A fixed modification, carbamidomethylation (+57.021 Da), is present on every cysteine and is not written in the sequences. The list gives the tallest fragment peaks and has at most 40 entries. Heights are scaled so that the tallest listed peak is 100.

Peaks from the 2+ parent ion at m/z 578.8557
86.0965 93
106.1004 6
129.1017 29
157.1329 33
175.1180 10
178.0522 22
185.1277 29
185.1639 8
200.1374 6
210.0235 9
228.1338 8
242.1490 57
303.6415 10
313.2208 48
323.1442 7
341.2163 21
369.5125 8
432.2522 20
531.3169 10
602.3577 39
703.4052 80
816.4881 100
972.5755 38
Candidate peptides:
* LAGVLTAVGSLR	0.99
Formula: C51H93N15O15; Precursor error: -0.6 ppm; From protein: GMP reductase (guaB1, A0A9R0P5X9); Species: Amycolatopsis mediterranei; Order taken from the database: L1-A2, G9-L11
Matched peaks: y_8+ (816.4881), L/I immonium (86.0965), y_7+ (703.4052), b_3+ (242.1490), a_4+ (313.2208), y_6+ (602.3577), y_10+ (972.5755), a_2+ (157.1329), b_2+ (185.1277), b_4+ (341.2163), y_4+ (432.2522), y_1+ (175.1180), y_5+ (531.3169), int AGV (228.1338)

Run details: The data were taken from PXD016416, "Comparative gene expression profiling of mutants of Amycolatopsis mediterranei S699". The biological source of the sample is Amycolatopsis mediterranei S699. Proteins were cut into peptides with trypsin. Acquisition was done on Q Exactive.